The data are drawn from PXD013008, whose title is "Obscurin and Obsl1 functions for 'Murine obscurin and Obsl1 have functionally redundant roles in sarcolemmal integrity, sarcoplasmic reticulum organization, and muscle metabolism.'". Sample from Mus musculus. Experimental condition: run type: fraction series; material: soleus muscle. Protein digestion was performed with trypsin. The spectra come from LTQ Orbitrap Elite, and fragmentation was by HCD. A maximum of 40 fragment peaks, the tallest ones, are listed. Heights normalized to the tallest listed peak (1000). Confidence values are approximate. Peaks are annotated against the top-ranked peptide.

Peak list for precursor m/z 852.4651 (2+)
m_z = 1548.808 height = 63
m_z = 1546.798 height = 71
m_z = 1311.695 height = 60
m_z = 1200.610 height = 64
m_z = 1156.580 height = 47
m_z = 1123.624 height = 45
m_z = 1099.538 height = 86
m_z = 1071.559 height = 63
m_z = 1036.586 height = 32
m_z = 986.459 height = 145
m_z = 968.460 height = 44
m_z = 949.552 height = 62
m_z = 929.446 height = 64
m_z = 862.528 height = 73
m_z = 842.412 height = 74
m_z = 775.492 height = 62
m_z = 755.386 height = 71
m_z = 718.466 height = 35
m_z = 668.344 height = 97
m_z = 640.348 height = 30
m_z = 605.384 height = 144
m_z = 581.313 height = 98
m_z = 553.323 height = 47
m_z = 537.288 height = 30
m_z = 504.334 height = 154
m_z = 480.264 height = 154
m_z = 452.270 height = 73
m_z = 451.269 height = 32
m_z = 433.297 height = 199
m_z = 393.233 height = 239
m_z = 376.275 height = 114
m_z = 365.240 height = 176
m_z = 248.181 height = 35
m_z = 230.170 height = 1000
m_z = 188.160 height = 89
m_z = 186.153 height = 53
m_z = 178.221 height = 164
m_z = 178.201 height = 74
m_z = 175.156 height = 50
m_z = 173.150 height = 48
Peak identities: y1 (376.275); y2 (433.297); y3 (504.334); y4 (605.384); y5 (718.466); y6 (775.492); y7 (862.528); y8 (949.552); y9 (1036.586); y10 (1123.624); y12 (1311.695); b1 (393.233); b2 (480.264); b3 (581.313); b4 (668.344); b5 (755.386); b6 (842.412); b7 (929.446); b8 (986.459); b9 (1099.538); b10 (1200.610); b8-H2O (968.460); a1 (365.240); a2 (452.270); a3 (553.323); a4 (640.348); tag ion (230.170)
Proposed sequence: [TMT6plex]-YSTSSSSGLTAGK[TMT6plex], probability 99%
Modified residues: a TMT 6/10/11-plex tag on the N-terminus and a TMT 6/10/11-plex tag on K13; Chemical formula: C67[13C]8H124N16[15N]2O26; Share of listed intensity explained: 81%; Source protein: MICOS complex subunit Mic60 (Immt, Q8CAQ8); Position in protein: 33-45; Species: Mus musculus; Observed mass: 1702.916 Da